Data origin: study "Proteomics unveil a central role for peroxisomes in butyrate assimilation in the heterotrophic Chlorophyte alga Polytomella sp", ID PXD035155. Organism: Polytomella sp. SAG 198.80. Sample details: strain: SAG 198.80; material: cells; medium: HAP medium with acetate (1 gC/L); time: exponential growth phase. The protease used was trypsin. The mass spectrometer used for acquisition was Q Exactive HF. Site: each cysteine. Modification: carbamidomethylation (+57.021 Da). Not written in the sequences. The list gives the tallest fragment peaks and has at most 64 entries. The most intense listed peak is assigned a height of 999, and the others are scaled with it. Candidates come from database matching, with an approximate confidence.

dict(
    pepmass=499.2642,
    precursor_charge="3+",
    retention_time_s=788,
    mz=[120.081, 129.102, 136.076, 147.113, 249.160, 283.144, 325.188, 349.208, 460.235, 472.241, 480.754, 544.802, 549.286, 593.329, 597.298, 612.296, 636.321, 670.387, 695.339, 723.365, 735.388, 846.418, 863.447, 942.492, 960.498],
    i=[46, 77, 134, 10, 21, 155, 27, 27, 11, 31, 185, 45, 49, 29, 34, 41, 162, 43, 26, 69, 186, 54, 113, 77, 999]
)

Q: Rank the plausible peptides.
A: YFPKPQVSAETTK 0.99

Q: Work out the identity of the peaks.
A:
  120.081 F immonium
  129.102 y1-H2O
  136.076 Y immonium
  147.113 y1
  283.144 a2
  325.188 int. PQV
  349.208 y3
  472.241 y9-NH3++
  480.754 y9++
  544.802 y10++
  549.286 y5
  593.329 y11++
  612.296 int. PQVSAE
  636.321 y6
  735.388 y7
  846.418 y8-NH3
  863.447 y8
  942.492 y9-H2O
  960.498 y9